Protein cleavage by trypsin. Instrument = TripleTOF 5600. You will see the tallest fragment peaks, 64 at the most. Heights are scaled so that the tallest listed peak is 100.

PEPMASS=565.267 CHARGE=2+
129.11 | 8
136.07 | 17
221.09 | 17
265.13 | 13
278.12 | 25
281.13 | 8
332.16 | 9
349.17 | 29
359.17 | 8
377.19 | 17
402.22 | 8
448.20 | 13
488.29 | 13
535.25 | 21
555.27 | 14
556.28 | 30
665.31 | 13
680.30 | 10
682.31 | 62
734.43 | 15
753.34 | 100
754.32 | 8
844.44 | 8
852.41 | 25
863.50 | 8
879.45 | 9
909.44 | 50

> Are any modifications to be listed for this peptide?
No, none.

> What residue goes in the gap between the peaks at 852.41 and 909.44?
Observed difference: 57.03. Matching residue: glycine (G). Residue mass: 57.02.

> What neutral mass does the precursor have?
By the relation M = (m/z − 1.00728) × 2, M is 1128.519 Da.

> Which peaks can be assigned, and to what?
221.09 is b2 | 278.12 is b3 | 359.17 is b4-H2O | 377.19 is b4 | 535.25 is y5 | 682.31 is b7 | 753.34 is y7 | 852.41 is y8 | 909.44 is y9

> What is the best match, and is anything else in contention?
GYGVAFSSGER - high

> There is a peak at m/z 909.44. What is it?
The annotation at m/z 909.44 is y9, which stands for the last 9 residues (GVAFSSGER), charge 1+.

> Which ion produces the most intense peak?
The signal at m/z 753.34 is annotated y7: the last 7 residues (AFSSGER), charge 1+.